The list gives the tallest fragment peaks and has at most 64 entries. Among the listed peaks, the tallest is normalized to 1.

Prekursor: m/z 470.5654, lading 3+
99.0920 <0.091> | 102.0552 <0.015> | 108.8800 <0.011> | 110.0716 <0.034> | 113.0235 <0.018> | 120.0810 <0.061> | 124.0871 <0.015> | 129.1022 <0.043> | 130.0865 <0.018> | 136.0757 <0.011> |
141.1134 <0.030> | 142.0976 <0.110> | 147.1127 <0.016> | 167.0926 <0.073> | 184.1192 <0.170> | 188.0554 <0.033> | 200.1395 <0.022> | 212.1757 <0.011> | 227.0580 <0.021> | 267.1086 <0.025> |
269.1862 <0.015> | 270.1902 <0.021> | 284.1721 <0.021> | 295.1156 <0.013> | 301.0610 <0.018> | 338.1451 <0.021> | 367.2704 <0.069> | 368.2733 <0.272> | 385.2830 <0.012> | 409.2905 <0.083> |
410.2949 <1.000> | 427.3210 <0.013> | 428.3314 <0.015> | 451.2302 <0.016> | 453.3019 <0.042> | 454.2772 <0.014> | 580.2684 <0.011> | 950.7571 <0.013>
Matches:
* HEALENDFAVHK | probable
Mods: none; Elemental formula: C62H92N18O20; Share of listed intensity explained: 12%; Bond coverage: 7 of 11; From protein: Spectrin alpha chain, erythrocytic 1 (Spta1, D4A678); Protein's organism: Rattus norvegicus; Precursor neutral mass: 1408.674 Da; Residues the ladder does not order: H1-E2, N6-F8, A9-V10
Annotation:
imm(E)	102.0552
imm(H)	110.0716
imm(F)	120.0810
y1-H2O	129.1022
y1-NH3	130.0865
y1	147.1127
b2	267.1086
y2	284.1721
b3	338.1451
b4	451.2302
y4	454.2772
b5	580.2684

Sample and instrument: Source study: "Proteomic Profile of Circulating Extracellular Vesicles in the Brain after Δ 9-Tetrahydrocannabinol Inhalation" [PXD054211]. This one is from Rattus norvegicus. Conditions of this sample: strain: Wistar; material: cerebrospinal fluid extracellular vesicles; extract: size-exclusion EV isolation, RIPA lysis, tryptic digest. enzyme=trypsin. Spectrometer: Q Exactive HF-X.